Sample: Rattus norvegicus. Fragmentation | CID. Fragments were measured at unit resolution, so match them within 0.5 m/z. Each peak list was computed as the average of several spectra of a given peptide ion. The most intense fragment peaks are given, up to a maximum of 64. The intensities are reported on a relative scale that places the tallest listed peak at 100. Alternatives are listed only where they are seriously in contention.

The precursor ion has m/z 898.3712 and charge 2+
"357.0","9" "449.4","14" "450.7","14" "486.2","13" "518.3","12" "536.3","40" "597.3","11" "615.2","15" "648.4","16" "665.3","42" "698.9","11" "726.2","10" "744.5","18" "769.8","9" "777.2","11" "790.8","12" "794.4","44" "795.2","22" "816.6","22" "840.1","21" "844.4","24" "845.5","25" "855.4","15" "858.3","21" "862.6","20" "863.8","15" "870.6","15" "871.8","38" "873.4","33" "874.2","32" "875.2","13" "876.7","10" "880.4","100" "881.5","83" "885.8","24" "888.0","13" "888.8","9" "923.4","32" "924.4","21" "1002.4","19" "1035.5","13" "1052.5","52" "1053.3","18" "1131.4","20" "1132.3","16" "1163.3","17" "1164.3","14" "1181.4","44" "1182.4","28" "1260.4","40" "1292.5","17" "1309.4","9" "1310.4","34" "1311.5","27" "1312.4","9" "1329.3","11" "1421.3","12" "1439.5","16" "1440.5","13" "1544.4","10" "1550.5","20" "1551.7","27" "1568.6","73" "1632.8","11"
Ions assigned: {"1568.6": "y13", "1052.5": "y9", "794.4": "y7", "1181.4": "y10", "665.3": "y6", "536.3": "y5", "1260.4": "b10", "1310.4": "y11", "873.4": "b7", "923.4": "y8", "1182.4": "y10 isotope", "1311.5": "y11 isotope", "924.4": "y8 isotope", "1550.5": "y13-H2O", "1131.4": "b9", "1002.4": "b8", "744.5": "b6", "1053.3": "y9 isotope", "1292.5": "y11-H2O", "1439.5": "y12", "1132.3": "b9 isotope", "615.2": "b5", "855.4": "b7-H2O", "449.4": "y4", "486.2": "b4", "1440.5": "y12 isotope", "1035.5": "y9-NH3", "597.3": "b5-H2O", "726.2": "b6-H2O", "357.0": "b3"}
First choice: VQEEEEEEEESNTSK (prob. 0.99)
Mods: none | Elemental formula: C70H110N18O37 | Share of listed intensity explained: 52% | Bonds covered: 10 of 14 | From protein: Choline/ethanolamine transporter FLVCR2 (Flvcr2, P60815) | Position in protein: 522-536 | Taxon: Rattus norvegicus | Residues whose order the peaks leave open: V1-Q2, N12-K15